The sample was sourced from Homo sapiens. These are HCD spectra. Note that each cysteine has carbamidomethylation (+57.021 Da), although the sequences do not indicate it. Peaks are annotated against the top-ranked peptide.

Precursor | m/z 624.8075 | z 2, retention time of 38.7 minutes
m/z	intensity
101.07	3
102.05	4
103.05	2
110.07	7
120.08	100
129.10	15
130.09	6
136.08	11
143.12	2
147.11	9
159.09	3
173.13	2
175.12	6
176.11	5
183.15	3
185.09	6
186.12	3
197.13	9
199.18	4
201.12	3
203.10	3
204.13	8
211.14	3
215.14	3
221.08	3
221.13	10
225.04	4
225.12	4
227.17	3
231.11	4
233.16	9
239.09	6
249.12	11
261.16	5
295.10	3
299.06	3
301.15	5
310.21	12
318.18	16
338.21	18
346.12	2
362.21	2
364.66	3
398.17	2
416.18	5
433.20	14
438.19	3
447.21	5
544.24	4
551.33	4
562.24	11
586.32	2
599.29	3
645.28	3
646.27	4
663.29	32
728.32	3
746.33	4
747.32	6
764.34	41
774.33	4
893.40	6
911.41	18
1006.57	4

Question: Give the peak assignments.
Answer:
y1 +K: 147.11
y2 +G: 204.13
y3 +N: 318.18
y4 +D: 433.20
y5 +E: 562.24
y6 +T: 663.29
y7 +T: 764.34
y8 +F: 911.41
b2 +[Gln->pyro-Glu]-QL: 225.12
b3 +I: 338.21
b5 +FT: 586.32
y1-H2O: 129.10
y1-NH3: 130.09
y2-H2O: 186.12
y3-NH3: 301.15
y4-NH3: 416.18
y5-H2O: 544.24
y6-H2O: 645.28
y6-NH3: 646.27
y7-H2O: 746.33
y7-NH3: 747.32
y8-H2O: 893.40
y8-H2O(2+): 447.21
a2: 197.13
a3: 310.21
int(TT-H2O): 185.09
int(LI-CO): 199.18
int(TT): 203.10
int(FT-CO): 221.13
int(LI): 227.17
int(IF-CO): 233.16
int(FT): 249.12
int(IF): 261.16
int(TED): 346.12
int(IFT): 362.21
imm Q: 101.07
imm E: 102.05
imm F: 120.08

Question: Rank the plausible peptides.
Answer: [Gln->pyro-Glu]-QLIFTTEDNGK, confident

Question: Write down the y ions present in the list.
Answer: y1, y2, y3, y4, y5, y6, y7 and y8.